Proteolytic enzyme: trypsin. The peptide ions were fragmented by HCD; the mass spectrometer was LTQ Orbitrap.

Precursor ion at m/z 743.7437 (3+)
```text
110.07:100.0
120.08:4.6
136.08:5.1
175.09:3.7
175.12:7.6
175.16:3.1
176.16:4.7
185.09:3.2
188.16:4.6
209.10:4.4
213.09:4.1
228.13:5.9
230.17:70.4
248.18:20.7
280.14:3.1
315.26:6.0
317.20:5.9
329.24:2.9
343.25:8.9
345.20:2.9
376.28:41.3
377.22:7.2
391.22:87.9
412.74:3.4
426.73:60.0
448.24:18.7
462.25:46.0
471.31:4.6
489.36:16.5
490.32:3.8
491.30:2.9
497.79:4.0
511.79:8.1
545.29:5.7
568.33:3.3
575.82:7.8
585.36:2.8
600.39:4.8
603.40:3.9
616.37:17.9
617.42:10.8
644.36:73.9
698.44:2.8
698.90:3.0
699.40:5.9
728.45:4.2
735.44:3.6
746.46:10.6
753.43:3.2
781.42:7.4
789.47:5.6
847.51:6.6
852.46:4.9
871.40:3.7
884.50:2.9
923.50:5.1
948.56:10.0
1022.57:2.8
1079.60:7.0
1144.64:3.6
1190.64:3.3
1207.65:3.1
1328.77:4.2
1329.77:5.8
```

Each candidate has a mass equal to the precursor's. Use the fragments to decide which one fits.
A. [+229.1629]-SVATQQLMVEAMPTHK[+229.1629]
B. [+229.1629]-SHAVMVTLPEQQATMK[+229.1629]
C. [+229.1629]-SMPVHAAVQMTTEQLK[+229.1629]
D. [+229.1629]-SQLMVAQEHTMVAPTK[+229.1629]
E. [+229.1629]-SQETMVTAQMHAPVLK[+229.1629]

C, namely [+229.1629]-SMPVHAAVQMTTEQLK[+229.1629].

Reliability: 99%
Peak labels: H immonium (110.07) | HA internal (209.10) | VQ internal (228.13) | whole tag (230.17) | HAA internal (280.14) | b1 (317.20) | y1 (376.28) | b5++ (391.22) | b6++ (426.73) | b2 (448.24) | b7++ (462.25) | y2 (489.36) | b8++ (511.79) | b3 (545.29) | b9++ (575.82) | y3-NH3 (600.39) | a4 (616.37) | y3 (617.42) | b4 (644.36) | y4-H2O (728.45) | y4 (746.46) | a5 (753.43) | b5 (781.42) | y5 (847.51) | b6 (852.46) | b7 (923.50) | y6 (948.56) | b8 (1022.57) | y7 (1079.60) | y8-NH3 (1190.64) | y8 (1207.65)